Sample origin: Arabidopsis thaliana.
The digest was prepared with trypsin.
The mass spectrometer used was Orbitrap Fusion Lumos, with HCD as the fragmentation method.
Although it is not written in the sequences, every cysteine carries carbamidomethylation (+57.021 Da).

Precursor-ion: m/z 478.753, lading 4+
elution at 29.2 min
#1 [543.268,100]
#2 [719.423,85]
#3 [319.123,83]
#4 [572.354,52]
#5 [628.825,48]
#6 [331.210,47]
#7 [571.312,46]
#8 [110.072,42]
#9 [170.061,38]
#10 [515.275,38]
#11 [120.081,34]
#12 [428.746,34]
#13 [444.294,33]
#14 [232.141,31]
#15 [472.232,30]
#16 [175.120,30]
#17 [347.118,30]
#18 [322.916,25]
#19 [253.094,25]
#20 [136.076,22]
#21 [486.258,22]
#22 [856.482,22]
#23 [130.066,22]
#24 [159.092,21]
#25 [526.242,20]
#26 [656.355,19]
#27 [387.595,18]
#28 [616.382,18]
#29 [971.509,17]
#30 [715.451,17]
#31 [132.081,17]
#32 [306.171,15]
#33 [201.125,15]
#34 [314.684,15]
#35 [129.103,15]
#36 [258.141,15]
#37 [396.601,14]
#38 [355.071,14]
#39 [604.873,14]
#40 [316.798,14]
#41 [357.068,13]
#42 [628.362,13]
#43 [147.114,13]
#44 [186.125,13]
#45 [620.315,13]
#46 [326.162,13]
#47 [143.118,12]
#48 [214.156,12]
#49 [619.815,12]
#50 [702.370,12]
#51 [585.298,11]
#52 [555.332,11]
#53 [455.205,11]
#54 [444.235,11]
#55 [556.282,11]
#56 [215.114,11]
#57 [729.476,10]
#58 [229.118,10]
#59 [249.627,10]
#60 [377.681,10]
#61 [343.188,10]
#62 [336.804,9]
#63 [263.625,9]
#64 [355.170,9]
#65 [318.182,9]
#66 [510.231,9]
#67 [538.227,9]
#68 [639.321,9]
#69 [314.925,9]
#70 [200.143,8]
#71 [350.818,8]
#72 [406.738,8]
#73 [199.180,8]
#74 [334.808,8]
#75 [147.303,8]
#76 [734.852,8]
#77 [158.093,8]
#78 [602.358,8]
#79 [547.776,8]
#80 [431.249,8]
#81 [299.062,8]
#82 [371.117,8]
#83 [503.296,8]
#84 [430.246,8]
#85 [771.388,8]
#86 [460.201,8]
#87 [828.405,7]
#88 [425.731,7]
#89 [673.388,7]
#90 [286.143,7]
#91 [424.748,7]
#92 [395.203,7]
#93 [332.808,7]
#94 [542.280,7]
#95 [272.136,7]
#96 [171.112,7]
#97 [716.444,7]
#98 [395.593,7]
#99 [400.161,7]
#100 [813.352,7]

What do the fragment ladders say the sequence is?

The neutral mass of the precursor (m/z 478.753, 4+) is 1910.983 Da.

Series: y; read from: C-terminus; start: water plus a proton (19.018):
y1 175.120: +156.102 = R
y2 232.141: +57.021 = G
y3 331.210: +99.069 = V
y4 444.294: +113.084 = L/I
y5 572.354: +128.060 = Q
y6 719.423: +147.069 = F
y7 856.482: +137.059 = H
y8 971.509: +115.027 = D
Beyond the last y ion, up to the whole peptide (MH+): 940.48 = an unassigned stretch

With a proton (1.007) as the starting point, the b ladder from the N-terminus reads:
b2 343.188: +342.181 = possibly R + W
b3 472.232: +129.044 = E
b4 543.268: +71.036 = A
b5 656.355: +113.087 = L/I
b6 771.388: +115.033 = D
b7 828.405: +57.017 = G

Joining the ladders at b 828.405 and y 971.509: 113.08 = L/I

From these steps alone: (342.181 Da)EALDGLDHFQLVGR. L stands for leucine or isoleucine, which have the same mass.

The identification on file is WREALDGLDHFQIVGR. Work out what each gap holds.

- WR: calculated 342.180, observed 342.181
Its calculated mass is 1910.975 Da, and the precursor gives 1910.983.

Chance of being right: 99%
Assigned peaks: 110.072 is imm(H); 120.081 is imm(F); 143.118 is int GL-28; 158.093 is y1-17; 159.092 is imm(W); 171.112 is int GL; 175.120 is y1; 201.125 is int LD-28; 215.114 is y2-17; 229.118 is int LD; 232.141 is y2; 253.094 is int DH; 263.625 is b4-17(2+); 272.136 is b4(2+); 286.143 is int LDG; 326.162 is b2-17; 331.210 is y3; 343.188 is b2; 377.681 is b6-17(2+); 400.161 is int DHF; 428.746 is y7(2+); 444.235 is a3; 444.294 is y4; 455.205 is b3-17; 472.232 is b3; 486.258 is y8(2+); 515.275 is a4; 526.242 is b4-17; 543.268 is b4; 555.332 is y5-17; 571.312 is y10(2+); 572.354 is y5; 619.815 is y11-18(2+); 620.315 is y11-17(2+); 628.362 is a5; 628.825 is y11(2+); 639.321 is b5-17; 656.355 is b5; 719.423 is y6; 734.852 is b12(2+); 771.388 is b6; 828.405 is b7; 856.482 is y7; 971.509 is y8